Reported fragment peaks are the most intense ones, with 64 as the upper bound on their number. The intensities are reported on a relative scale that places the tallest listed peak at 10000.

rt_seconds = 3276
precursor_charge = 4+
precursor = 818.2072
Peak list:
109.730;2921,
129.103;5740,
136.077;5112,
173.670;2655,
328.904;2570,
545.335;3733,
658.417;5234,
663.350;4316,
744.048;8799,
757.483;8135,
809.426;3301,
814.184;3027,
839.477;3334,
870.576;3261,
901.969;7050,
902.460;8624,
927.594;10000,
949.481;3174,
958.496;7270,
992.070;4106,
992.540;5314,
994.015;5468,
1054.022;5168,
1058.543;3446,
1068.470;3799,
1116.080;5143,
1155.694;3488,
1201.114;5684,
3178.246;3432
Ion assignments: y5 at 545.335, y6 at 658.417, y7 at 757.483, y8 at 870.576, y9 at 927.594, y11 at 1155.694, b16^2 at 901.969, b17^2 at 958.496, b18^2 at 994.015, b20^3 at 744.048, y1-18 at 129.103, b17-18^2 at 949.481
Peptide: ADERPDKLSPDRPVPEIAQDLGLVLGDILK
Reliability: 0.90
Modifications: none; Precursor error: +10.1 ppm; Source protein: Helix_turn_helix multiple antibiotic resistance protein (DEACI_2495, A0A8S0XBZ9); Location: 6-35; Species: Acididesulfobacillus acetoxydans

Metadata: Sample organism: Acididesulfobacillus acetoxydans. Protein digestion was performed with trypsin. Data were collected with HCD fragmentation on Orbitrap Exploris 480.